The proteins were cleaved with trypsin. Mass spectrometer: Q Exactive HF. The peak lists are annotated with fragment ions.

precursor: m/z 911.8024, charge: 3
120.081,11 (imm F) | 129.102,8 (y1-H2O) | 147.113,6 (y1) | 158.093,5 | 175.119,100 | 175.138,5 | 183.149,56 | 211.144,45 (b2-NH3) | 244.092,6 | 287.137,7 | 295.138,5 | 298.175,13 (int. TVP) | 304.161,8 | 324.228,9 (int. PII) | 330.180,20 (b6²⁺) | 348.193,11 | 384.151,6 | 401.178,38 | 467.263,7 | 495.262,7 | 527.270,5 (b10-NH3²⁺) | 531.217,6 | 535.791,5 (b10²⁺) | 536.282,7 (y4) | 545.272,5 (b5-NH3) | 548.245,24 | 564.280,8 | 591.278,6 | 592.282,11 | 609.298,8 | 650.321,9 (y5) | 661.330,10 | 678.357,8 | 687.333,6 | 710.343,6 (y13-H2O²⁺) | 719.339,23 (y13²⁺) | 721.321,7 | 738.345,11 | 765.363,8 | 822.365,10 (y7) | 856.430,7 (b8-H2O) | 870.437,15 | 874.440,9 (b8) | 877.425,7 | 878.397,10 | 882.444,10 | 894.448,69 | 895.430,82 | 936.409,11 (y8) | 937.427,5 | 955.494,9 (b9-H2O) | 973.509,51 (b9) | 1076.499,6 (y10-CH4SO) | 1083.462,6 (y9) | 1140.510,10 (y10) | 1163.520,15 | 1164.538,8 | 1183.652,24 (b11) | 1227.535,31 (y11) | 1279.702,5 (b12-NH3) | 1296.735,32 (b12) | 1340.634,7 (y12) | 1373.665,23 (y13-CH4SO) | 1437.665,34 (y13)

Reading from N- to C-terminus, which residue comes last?
Lysine [K].

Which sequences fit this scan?
  KVGYNPNTVPIIPISGFNGDNM[Oxidation]LEK 99%

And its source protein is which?
Elongation factor 1 alpha (EF1a, G3GM60), residues 149 to 173.

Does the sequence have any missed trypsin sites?
The enzyme failed to cut after K1, giving a count of 1.

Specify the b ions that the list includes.
b6, b8, b9, b10, b11 and b12.

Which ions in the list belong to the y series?
y1, y4, y5, y7, y8, y9, y10, y11, y12 and y13.